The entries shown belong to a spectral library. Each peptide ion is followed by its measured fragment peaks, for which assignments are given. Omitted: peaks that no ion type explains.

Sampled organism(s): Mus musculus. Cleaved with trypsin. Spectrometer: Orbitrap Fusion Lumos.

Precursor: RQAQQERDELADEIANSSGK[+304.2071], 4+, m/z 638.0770
-----
158.0918: 23 [int. AN-CO]
186.0868: 16 [int. AN]
202.0816: 21 [int. NS]
245.0763: 19 [int. DE]
305.2136: 64 [intact tag]
332.7000: 21 [y4-H2O++]
451.3190: 128 [y1]
484.2617: 20 [b4]
498.2353: 32 [b8-NH3++]
508.3405: 237 [y2]
595.3722: 135 [y3]
682.4045: 51 [y4]
741.3632: 19 [b6]
779.4199: 19 [y5-NH3]
796.4456: 26 [y5]
1012.4905: 92 [b8]
1113.5389: 43 [a9]
1124.5050: 20 [b9-NH3]
1141.5327: 90 [b9]
1254.6182: 66 [b10]
1297.6603: 33 [a11]
1325.6539: 105 [b11]
1423.6534: 106 [b12-NH3]
1440.6803: 999 [b12]
1541.7277: 166 [a13]
1552.7004: 67 [b13-NH3]
1569.7233: 656 [b13]
1654.8127: 76 [a14]
1682.8066: 98 [b14]
1725.8488: 56 [a15]
1753.8477: 49 [b15]
1867.8857: 30 [b16]
-----
Assignment confidence: firm

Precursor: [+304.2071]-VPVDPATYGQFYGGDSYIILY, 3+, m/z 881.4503
-----
120.0805: 179 [F immonium]
136.0755: 463 [Y immonium]
141.1020: 37 [int. PA-CO]
169.0968: 50 [int. PA]
182.0809: 46 [y1]
186.0870: 44 [int. GQ]
199.1802: 78 [int. II-CO]
221.0918: 40 [int. YG]
227.1751: 52 [int. II]
251.1021: 39 [int. SY]
252.1340: 206 [int. PAT-H2O]
270.1446: 64 [int. PAT]
295.1649: 77 [y2]
305.2142: 170 [intact tag]
312.1551: 92 [int. PVD]
349.1505: 67 [int. YGQ]
376.2876: 141 [a1]
393.1401: 47 [int. YGGD]
404.2826: 872 [b1]
600.4037: 205 [b3]
618.2885: 37 [int. PATYGQ]
715.4306: 999 [b4]
812.4829: 113 [b5]
883.5200: 130 [b6]
966.5566: 237 [b7-H2O]
984.5679: 115 [b7]
1129.6208: 89 [b8-H2O]
1314.7010: 54 [b10-H2O]
1332.7122: 38 [b10]
1479.7780: 94 [b11]
-----
Assignment confidence: firm

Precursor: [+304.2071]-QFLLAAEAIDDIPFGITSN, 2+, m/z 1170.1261
-----
120.0805: 231 [F immonium]
143.0811: 77 [int. AA]
201.0867: 87 [int. AE]
217.1333: 248 [int. PF-CO]
245.1281: 153 [int. PF]
272.1600: 80 [int. GIT]
302.1498: 677 [int. PFG]
305.2147: 184 [intact tag]
405.2786: 97 [a1]
415.2331: 143 [int. IPFG]
433.2728: 333 [b1]
516.2804: 106 [int. PFGIT]
580.3411: 456 [b2]
665.4318: 90 [a3]
693.4251: 674 [b3]
735.3668: 233 [y7]
806.5082: 638 [b4]
877.5461: 999 [b5]
948.5829: 643 [b6]
1077.6257: 493 [b7]
1148.6617: 241 [b8]
1491.7996: 279 [b11]
-----
Assignment confidence: firm